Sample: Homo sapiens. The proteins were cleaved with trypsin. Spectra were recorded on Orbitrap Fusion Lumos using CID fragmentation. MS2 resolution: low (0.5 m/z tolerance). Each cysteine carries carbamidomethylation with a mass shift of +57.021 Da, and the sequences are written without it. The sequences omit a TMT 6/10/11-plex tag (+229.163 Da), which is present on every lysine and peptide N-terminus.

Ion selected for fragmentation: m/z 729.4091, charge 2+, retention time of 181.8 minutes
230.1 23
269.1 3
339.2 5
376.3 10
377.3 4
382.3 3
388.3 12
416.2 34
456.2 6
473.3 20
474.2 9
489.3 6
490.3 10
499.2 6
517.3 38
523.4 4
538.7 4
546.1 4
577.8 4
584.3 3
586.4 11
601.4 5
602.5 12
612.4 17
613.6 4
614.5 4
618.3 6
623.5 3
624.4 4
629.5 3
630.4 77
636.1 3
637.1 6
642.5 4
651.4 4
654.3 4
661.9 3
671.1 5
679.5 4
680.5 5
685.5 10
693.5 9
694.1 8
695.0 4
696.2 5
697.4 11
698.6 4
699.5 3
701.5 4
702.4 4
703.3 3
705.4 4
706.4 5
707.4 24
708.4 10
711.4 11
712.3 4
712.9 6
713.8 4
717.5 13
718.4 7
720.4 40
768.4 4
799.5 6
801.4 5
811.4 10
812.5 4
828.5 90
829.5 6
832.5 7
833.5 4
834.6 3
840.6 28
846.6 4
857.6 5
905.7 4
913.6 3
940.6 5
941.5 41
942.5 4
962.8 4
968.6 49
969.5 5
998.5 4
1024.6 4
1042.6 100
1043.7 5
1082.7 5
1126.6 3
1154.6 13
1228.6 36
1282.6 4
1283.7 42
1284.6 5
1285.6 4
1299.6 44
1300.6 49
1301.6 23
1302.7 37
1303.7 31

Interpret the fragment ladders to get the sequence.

The precursor ion at m/z 729.4091 carries charge 2+, so its neutral mass is 1456.804 Da.

Stepping through the y ions from the C-terminus, beginning from water plus a proton (19.018):
y(n) 490.3: +471.3 = a gap (could be K(+229.16) + N, in either order)
y(n) 618.3: +128.0 = Q
y(n) 828.5: +210.2 = a gap (could be L/I + P, in either order)
y(n) 941.5: +113.0 = L/I
y(n) 1042.6: +101.1 = T
Between the last y ion and the whole peptide (MH+): 415.2 = W with the terminal +229.16

b-ion series, N-terminus onward, starting at 1.007 (a proton):
b1 416.2: +415.2 = W with the terminal +229.16
b2 517.3: +101.1 = T
b3 630.4: +113.1 = L/I
b5 840.6: +210.2 = a gap (could be L/I + P, in either order)
b6 968.6: +128.0 = Q
b7 1154.6: +186.0 = W
b8 1283.7: +129.1 = E
Remainder from the last b ion to MH+ minus water: 156.1 = R

Result: WTL{210.2}QWER, incomplete where a mass is shown. L stands for leucine or isoleucine, which have the same mass.

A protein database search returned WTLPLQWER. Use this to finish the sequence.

PL weighs 210.137, for the gap of 210.2.
Total: 1456.803 Da calculated, 1456.804 Da from the precursor.

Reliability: firm, 99%
Peak identities: y(3) 490.3, y(4) 618.3, y(6) 828.5, y(7) 941.5, y(8) 1042.6, b(1) 416.2, b(2) 517.3, b(3) 630.4, b(5) 840.6, b(6) 968.6, b(7) 1154.6, b(8) 1283.7, y(3)-NH3 473.3, y(6)-NH3 811.4, y(8)-H2O 1024.6, b(2)-H2O 499.2, b(3)-H2O 612.4, a(1) 388.3, a(2) 489.3, a(3) 602.5, a(6) 940.6, a(7) 1126.6, parent-H2O++ 720.4, y(6)-NH3 M+1 812.5, y(6) M+1 829.5, y(7) M+1 942.5, b(6) M+1 969.5, y(8) M+1 1043.7, b(8) M+1 1284.6